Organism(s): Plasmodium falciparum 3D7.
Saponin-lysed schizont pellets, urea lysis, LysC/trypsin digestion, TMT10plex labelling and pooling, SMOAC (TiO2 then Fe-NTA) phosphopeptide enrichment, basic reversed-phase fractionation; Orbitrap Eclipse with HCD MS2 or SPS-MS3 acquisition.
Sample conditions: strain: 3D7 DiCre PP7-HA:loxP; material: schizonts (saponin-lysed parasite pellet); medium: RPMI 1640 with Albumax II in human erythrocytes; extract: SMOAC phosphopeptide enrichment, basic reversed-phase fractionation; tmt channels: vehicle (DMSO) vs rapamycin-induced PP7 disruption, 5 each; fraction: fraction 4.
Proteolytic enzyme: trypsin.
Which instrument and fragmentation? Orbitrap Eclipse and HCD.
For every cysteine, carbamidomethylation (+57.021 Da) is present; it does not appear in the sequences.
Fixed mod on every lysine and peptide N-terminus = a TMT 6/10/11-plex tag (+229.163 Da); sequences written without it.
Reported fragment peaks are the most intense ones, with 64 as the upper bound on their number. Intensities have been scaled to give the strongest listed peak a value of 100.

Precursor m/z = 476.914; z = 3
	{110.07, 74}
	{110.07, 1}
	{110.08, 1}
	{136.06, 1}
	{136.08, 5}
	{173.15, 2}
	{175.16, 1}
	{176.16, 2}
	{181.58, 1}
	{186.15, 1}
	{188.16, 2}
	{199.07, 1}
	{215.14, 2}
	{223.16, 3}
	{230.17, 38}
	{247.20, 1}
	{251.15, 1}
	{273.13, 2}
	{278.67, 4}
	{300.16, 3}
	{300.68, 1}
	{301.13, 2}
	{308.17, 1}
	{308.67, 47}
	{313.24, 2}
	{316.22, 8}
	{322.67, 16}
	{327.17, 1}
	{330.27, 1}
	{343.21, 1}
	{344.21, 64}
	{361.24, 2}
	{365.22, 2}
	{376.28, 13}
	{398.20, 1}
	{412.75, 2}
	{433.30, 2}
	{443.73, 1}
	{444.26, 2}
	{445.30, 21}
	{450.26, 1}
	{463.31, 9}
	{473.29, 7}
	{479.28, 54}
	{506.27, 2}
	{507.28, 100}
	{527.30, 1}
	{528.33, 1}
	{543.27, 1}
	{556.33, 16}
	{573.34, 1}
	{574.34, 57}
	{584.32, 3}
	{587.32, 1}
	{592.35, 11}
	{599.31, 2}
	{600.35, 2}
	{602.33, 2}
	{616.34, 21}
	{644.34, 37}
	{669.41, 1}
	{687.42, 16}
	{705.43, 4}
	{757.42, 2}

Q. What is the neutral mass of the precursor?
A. A neutral mass of 1427.720 Da follows from (m/z − 1.00728) × 3.

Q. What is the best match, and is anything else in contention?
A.
#1 NYHIES[Phospho]K - 0.99

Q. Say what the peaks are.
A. y1 (376.28) | y2 (543.27) | b1 (344.21) | b2 (507.28) | b3 (644.34) | b3^2 (322.67) | b4 (757.42) | b5^2 (443.73) | y2-H3PO4 (445.30) | y2-H3PO4^2 (223.16) | y3-H3PO4 (574.34) | y4-H3PO4 (687.42) | y5-H3PO4^2 (412.75) | a1 (316.22) | a2 (479.28) | a3 (616.34) | prec-H3PO4^3 (444.26) | HI internal (251.15) | YH-CO internal (273.13) | YH internal (301.13) | imm. H (110.07) | imm. Y (136.08) | whole tag (230.17)

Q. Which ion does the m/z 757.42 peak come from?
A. The ion observed at m/z 757.42 is b4. It represents the first 4 residues (NYHI), charge 1+.

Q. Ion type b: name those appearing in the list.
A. b1, b2, b3, b4 and b5.

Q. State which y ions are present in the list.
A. y1 and y2.

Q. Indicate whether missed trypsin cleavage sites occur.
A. None.